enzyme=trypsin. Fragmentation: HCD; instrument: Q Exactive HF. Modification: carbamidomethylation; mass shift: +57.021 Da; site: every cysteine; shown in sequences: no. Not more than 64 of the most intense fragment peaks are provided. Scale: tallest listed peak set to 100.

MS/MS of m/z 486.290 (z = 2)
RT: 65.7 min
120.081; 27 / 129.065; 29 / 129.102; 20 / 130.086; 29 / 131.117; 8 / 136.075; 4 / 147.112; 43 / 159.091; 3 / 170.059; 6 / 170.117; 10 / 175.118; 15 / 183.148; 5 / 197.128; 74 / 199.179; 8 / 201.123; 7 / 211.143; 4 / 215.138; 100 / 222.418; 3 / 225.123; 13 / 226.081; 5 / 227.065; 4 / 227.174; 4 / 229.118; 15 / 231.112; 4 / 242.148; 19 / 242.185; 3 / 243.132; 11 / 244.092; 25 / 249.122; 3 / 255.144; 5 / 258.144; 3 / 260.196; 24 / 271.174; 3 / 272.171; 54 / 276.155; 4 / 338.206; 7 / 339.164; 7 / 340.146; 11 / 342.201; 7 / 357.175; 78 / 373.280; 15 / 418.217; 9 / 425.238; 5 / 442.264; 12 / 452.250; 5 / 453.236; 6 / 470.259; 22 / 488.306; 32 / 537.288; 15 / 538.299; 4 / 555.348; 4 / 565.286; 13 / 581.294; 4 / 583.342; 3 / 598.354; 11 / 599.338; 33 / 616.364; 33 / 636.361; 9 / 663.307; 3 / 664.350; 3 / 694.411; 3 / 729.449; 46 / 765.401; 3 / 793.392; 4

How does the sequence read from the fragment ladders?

Precursor m/z 486.290, charge 2+, neutral mass 970.565 Da.

y-ion ladder, read starting at the C-terminus, from H2O plus a proton (19.018):
y1 147.112: +128.094 = K
y2 260.196: +113.084 = L/I
y3 373.280: +113.084 = L/I
y4 488.306: +115.026 = D
y5 616.364: +128.058 = Q
y6 729.449: +113.085 = L/I
Step from the last y ion to MH+: 242.12 = tentatively E + L/I, or K + N, order unknown

Together the steps give [gap 242.12]LQDLLK, with each open stretch written as its mass. L = Leu or Ile.

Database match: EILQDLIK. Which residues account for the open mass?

EI accounts for the 242.12 gap (calc. 242.127).
Calculated mass 970.570 Da; observed 970.565 Da.

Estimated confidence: 99%
Ions assigned: 147.112 (y1), 260.196 (y2), 373.280 (y3), 488.306 (y4), 616.364 (y5), 729.449 (y6), 243.132 (b2), 129.102 (y1-18), 130.086 (y1-17), 242.185 (y2-18), 598.354 (y5-18), 599.338 (y5-17), 225.123 (b2-18), 338.206 (b3-18), 581.294 (b5-18), 215.138 (a2), 342.201 (internal-DLI), 357.175 (internal-LQD), 470.259 (internal-ILQD)
Probable second peptide in the scan: RGFGFVEFEDPR, charge 3, m/z 485.90; its peaks: 175.118 (y1), 272.171 (y2), 418.217 (b4), 565.286 (b5), 663.307 (y5), 664.350 (b6), 793.392 (b7)